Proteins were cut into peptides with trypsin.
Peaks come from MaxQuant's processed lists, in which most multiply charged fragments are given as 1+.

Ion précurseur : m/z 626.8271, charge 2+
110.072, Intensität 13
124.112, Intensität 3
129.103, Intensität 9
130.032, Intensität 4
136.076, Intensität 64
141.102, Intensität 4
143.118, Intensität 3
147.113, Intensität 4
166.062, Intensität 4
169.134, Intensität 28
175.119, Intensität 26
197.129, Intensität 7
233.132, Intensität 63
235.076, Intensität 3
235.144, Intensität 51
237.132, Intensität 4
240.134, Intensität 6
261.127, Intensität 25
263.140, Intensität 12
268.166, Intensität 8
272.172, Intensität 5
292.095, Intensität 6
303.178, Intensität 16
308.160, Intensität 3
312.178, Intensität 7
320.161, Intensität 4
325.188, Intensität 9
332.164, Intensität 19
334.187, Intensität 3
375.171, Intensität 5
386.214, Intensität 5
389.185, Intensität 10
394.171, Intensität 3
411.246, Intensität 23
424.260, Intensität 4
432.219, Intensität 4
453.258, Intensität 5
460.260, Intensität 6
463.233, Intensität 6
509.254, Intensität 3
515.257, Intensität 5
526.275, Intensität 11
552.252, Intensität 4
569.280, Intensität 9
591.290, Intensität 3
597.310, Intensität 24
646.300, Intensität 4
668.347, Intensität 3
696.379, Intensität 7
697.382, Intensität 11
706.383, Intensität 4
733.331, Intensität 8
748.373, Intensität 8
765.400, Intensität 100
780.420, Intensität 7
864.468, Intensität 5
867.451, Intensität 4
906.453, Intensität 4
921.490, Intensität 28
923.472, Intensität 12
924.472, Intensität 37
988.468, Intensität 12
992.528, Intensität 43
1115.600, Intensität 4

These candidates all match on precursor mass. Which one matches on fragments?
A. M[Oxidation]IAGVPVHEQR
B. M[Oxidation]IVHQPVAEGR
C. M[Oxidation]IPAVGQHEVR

Answer: A, M[Oxidation]IAGVPVHEQR. Ion types: b and y; matched: 12 for A, 4 for B and 4 for C.

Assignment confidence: firm
Peaks accounted for: 110.072: immonium H, 175.119: y1, 197.129: b2-64, 233.132: a2, 261.127: b2, 268.166: b3-64, 303.178: y2, 325.188: b4-64, 332.164: b3, 334.187: internal PVH, 389.185: b4, 432.219: y3, 463.233: internal PVHE, 552.252: y4-17, 569.280: y4, 591.290: internal PVHEQ, 668.347: y5, 748.373: y6-17, 765.400: y6, 864.468: y7, 921.490: y8, 992.528: y9